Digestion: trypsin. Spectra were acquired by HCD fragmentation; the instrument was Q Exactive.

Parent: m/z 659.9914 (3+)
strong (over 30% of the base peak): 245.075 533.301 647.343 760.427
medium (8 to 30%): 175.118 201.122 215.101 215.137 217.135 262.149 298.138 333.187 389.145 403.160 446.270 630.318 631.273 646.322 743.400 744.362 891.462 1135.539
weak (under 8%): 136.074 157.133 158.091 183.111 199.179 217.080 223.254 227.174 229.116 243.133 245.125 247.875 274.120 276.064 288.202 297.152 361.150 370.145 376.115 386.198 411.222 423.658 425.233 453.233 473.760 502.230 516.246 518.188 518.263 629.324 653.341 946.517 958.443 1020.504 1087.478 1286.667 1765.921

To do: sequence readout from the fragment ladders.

Precursor m/z 659.9914, charge 3+, neutral mass 1976.952 Da.

y-ion ladder, read starting at the C-terminus, from H2O plus a proton (19.018):
y1 175.118: +156.100 = R
y2 262.149: +87.031 = S
y3 333.187: +71.038 = A
y4 446.270: +113.083 = L/I
y5 533.301: +87.031 = S
y6 647.343: +114.042 = N
y7 760.427: +113.084 = L/I
y8 891.462: +131.035 = M
y9 1020.504: +129.042 = E
y10 1135.539: +115.035 = D
Interval from the last y ion to the full peptide (MH+): 842.42 = an unresolved gap

b ladder from the N-terminus, baseline proton = 1.007:
b2 229.116: +228.109 = a gap that could be D + L/I, or E + V, or M + P
b3 389.145: +160.029 = C(+57.02)
b4 502.230: +113.085 = L/I
b5 631.273: +129.043 = E
b6 744.362: +113.089 = L/I
b8 958.443: +214.081 = a gap that could be D + V
b9 1087.478: +129.035 = E

Given the precursor mass, the b ion at 744.362 and the y ion at 1135.539 break bonds that are 99.07 apart: V

From these steps alone: {228.109}C(+57.02)LELVDEMLNSLASR. Any L could be I.

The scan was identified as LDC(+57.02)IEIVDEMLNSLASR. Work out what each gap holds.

228.109: LD, 228.111 by calculation
Peptide mass: 1976.955 Da (calculated).

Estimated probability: 99%
Marked peaks: 158.091 -> y1-NH3, 175.118 -> y1, 201.122 -> a2, 215.101 -> VD internal, 215.137 -> IE-CO internal, 217.080 -> DE-CO internal, 229.116 -> b2, 243.133 -> IE internal, 245.075 -> DE internal, 245.125 -> y2-NH3, 262.149 -> y2, 274.120 -> C(+57.02)I internal, 276.064 -> DC(+57.02) internal, 333.187 -> y3, 361.150 -> a3, 376.115 -> DEM internal, 389.145 -> b3, 403.160 -> C(+57.02)IE internal, 446.270 -> y4, 502.230 -> b4, 516.246 -> C(+57.02)IEI internal, 518.188 -> DC(+57.02)IE internal, 533.301 -> y5, 629.324 -> y6-H2O, 630.318 -> y6-NH3, 631.273 -> b5, 647.343 -> y6, 743.400 -> y7-NH3, 744.362 -> b6, 760.427 -> y7, 891.462 -> y8, 958.443 -> b8, 1020.504 -> y9, 1087.478 -> b9, 1135.539 -> y10